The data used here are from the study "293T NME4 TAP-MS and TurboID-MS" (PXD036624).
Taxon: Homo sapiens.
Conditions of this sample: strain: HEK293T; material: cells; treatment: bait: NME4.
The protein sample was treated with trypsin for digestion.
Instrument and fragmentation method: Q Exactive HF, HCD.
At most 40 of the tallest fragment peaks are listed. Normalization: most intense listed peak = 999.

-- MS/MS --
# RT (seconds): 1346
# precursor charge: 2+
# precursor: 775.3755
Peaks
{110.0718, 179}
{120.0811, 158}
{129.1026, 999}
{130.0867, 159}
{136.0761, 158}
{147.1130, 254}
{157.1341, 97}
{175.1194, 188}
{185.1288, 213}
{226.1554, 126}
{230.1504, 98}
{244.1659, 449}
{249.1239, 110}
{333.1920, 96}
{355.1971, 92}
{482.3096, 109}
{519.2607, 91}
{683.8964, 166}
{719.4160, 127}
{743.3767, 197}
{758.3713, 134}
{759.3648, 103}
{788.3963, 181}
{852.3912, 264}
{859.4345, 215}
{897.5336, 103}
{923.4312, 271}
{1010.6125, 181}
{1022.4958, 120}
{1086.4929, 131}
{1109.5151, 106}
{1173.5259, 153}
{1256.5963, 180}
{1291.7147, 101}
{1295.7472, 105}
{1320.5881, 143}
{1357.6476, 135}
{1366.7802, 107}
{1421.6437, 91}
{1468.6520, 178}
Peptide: KTFSYAGFEM[+15.9949]QPK
Estimated confidence: very strong
Mods: oxidation on M10 | Chemical formula: C71H104N16O21S | Precursor mass error: +5.3 ppm | Bonds covered: 9 of 12 | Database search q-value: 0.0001 | Taxon: Homo sapiens | Precursor neutral mass: 1548.736 Da
Peak assignments:
y(1)-H2O: 129.1026
y(2): 244.1659
y(8): 923.4312
y(7): 852.3912
y(1): 147.1130
y(8)-CH4SO: 859.4345
precursor-CH4SO^2: 743.3767
y(7)-CH4SO: 788.3963
y(11)-CH4SO: 1256.5963
y(1)-NH3: 130.0867
imm. Y: 136.0761
imm. F: 120.0811
y(10): 1173.5259
y(11): 1320.5881
y(12)-CH4SO: 1357.6476
y(9): 1086.4929
y(2)-H2O: 226.1554
y(9)-CH4SO: 1022.4958
b(2): 230.1504
y(3)-NH3: 355.1971
y(4): 519.2607
y(12): 1421.6437
Likely also present: IAAGEVIQRPANAIK (2+), giving b(2) 185.1288, y(8) 897.5336, y(9) 1010.6125, b(13) 1291.7147, y(12) 1295.7472, y(13) 1366.7802